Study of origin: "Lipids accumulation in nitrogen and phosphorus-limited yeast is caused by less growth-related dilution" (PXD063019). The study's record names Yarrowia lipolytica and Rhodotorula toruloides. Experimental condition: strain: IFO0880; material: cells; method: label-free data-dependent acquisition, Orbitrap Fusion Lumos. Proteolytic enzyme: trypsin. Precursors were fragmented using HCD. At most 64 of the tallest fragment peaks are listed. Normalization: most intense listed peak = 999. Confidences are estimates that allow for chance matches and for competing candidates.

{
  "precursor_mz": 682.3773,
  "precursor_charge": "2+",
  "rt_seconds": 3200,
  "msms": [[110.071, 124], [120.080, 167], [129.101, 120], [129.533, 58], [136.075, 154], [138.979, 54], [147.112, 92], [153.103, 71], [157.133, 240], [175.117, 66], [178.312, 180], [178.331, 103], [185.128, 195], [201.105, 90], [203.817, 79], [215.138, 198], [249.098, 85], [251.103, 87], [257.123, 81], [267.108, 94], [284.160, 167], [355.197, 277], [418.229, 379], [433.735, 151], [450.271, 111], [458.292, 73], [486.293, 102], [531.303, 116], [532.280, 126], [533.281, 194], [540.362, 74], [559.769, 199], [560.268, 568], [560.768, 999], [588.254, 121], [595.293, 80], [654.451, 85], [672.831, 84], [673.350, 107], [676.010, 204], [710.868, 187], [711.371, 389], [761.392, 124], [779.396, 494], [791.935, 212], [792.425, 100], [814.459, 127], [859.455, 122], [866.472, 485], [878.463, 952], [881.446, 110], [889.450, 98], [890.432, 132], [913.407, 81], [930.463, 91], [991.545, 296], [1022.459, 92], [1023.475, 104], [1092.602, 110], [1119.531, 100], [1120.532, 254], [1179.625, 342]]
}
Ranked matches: {"LASTIVTM[Oxidation]LPSSK": "near certain"}
Elemental formula: C59H106N14O20S; Calculated mass: 1362.7429 Da; Precursor mass error: -2.1 ppm; Bond coverage: 7 of 12; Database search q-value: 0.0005; Measured neutral mass: 1362.740 Da; Stretches of unproven order: L1-A2, T7-L9, P10-S12
Marked peaks: 147.112 y1 +K | 418.229 y4 +PSS | 779.396 y7 +TM[Oxidation]L | 878.463 y8 +V | 991.545 y9 +I | 1092.602 y10 +T | 1179.625 y11 +S | 185.128 b2 +LA | 486.293 b5 +STI | 129.101 y1-H2O | 761.392 y7-H2O | 814.459 y8-CH4SO | 355.197 b4-H2O | 157.133 a2